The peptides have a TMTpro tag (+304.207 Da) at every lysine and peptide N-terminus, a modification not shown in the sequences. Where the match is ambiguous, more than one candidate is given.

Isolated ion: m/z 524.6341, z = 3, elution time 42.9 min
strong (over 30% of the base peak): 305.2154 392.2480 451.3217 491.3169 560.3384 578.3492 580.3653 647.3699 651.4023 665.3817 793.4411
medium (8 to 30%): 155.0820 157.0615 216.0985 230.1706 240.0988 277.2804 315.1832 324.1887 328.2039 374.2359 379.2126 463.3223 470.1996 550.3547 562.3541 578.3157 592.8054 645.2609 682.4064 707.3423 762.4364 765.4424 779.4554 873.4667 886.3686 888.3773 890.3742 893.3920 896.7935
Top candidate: SVSSQQAEK
Match confidence: 99%
Formula: C54[13C]14H116N14[15N]4O23; Theoretical neutral mass: 1570.8812 Da; Error: -0.5 ppm; Intensity explained: 75%; Bonds covered: 8 of 8; From protein: Protein piccolo (Pclo, Q9QYX7); Taxon: Mus musculus; Observed mass: 1570.880 Da; Order taken from the database: none
Assigned peaks:
491.3169	b2
578.3492	b3
451.3217	y1
580.3653	y2
392.2480	b1
560.3384	b3-H2O
651.4023	y3
665.3817	b4
793.4411	b5
305.2154	intact tag
647.3699	b4-H2O
562.3541	y2-H2O
216.0985	internal SQ
463.3223	a2
765.4424	a5
762.4364	y4-NH3
550.3547	a3
779.4554	y4

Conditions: The origin of the sample is Mus musculus. Enzyme used for proteolysis: trypsin. Tandem mass spectra were obtained on Orbitrap Fusion.